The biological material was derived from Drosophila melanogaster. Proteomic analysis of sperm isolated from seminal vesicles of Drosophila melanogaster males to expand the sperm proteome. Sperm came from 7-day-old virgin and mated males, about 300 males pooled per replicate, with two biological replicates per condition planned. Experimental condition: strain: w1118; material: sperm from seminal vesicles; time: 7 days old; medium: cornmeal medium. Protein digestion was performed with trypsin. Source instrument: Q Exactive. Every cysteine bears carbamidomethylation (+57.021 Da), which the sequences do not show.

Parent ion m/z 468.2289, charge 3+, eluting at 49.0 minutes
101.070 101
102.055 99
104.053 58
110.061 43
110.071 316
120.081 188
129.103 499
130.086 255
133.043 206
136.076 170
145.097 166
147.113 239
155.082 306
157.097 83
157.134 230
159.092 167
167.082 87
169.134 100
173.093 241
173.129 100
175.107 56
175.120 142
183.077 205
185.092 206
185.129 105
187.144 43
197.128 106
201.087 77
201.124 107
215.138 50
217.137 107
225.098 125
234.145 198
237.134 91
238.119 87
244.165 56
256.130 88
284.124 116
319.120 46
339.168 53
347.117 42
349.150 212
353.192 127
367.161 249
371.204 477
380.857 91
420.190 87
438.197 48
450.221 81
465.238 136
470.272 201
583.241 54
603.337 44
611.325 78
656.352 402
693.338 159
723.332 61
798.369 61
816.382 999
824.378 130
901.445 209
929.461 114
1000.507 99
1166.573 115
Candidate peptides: {"EATTAICWVHSK": "99%"}
Bonds covered: 9 of 11
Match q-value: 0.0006
Observed mass: 1401.665 Da
Ions assigned:
- 102.055: a1
- 110.071: imm(H)
- 129.103: y1-H2O
- 130.086: y1-NH3
- 133.043: imm(C(cam))
- 147.113: y1
- 157.134: int AI-CO
- 159.092: imm(W)
- 173.093: a2
- 183.077: b2-H2O
- 185.129: int AI
- 201.087: b2
- 225.098: int HS
- 234.145: y2
- 237.134: int VH
- 284.124: b3-H2O
- 319.120: int CW-CO
- 347.117: int CW
- 353.192: y3-H2O
- 371.204: y3
- 465.238: y7++
- 470.272: y4
- 583.241: int CWVH
- 656.352: y5
- 798.369: y6-H2O
- 816.382: y6
- 929.461: y7
- 1000.507: y8